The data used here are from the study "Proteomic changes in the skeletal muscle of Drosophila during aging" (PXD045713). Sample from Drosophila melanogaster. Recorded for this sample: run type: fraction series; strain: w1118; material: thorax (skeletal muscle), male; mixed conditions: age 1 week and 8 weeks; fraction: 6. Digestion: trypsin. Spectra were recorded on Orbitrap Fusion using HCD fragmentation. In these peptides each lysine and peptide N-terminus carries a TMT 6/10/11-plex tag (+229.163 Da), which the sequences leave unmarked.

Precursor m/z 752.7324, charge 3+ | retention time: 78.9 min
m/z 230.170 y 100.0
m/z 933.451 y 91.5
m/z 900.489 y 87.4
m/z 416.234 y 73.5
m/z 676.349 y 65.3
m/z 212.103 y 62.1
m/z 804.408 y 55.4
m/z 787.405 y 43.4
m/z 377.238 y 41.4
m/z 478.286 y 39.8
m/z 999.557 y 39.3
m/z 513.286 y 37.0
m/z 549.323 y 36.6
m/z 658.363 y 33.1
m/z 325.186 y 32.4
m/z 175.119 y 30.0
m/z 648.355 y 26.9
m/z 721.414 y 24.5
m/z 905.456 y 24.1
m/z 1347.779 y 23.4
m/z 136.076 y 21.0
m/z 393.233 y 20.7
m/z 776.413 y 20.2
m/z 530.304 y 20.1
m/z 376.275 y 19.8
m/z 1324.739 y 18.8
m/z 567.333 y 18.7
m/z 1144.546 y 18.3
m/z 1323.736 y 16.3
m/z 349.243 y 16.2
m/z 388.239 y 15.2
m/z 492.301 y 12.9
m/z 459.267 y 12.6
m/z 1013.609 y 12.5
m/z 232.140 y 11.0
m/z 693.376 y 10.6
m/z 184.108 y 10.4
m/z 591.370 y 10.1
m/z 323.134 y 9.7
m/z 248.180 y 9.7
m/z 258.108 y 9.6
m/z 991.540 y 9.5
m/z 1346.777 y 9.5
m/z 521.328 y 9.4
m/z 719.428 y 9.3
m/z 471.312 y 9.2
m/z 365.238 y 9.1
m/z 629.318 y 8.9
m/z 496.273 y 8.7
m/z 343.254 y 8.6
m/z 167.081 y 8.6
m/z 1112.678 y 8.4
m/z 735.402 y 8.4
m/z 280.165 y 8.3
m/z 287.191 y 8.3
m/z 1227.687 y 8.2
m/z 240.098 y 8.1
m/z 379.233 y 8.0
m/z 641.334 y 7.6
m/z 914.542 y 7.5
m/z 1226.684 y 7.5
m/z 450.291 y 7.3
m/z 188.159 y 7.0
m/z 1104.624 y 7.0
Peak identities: 175.12 -> y1 | 232.14 -> y2 | 459.27 -> y4 | 530.30 -> y5 | 658.36 -> y6 | 787.41 -> y7 | 900.49 -> y8 | 999.56 -> y9 | 1226.68 -> y11 | 1323.74 -> y12 | 287.19 -> b1 | 416.23 -> b2 | 513.29 -> b3 | 676.35 -> b4 | 804.41 -> b5 | 933.45 -> b6 | 1144.55 -> b8 | 641.33 -> y6-NH3 | 388.24 -> a2 | 648.36 -> a4 | 776.41 -> a5 | 905.46 -> a6 | 184.11 -> internal PN-CO | 212.10 -> internal PN | 240.10 -> internal QE-H2O | 258.11 -> internal QE | 325.19 -> internal PNL | 136.08 -> immonium Y | 230.17 -> whole tag | 1227.69 -> y11+i | 1324.74 -> y12+i
Proposed peptides:
1. GEPYQEPNLVLEQANLGR [99%]
Formula: C96[13C]4H159N26[15N]O32; Matched intensity: 69%; Bonds covered: 16 of 17; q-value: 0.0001; Measured neutral mass: 2255.175 Da; Order not shown by the fragments: N15-L16
Further peaks fit a co-eluting peptide: YVVQTNGLLIR [z=2] - 492.30 -> b2 | 591.37 -> b3 | 719.43 -> b4 | 914.54 -> y8 | 991.54 -> b7 | 1013.61 -> y9 | 1104.62 -> b8 | 1112.68 -> y10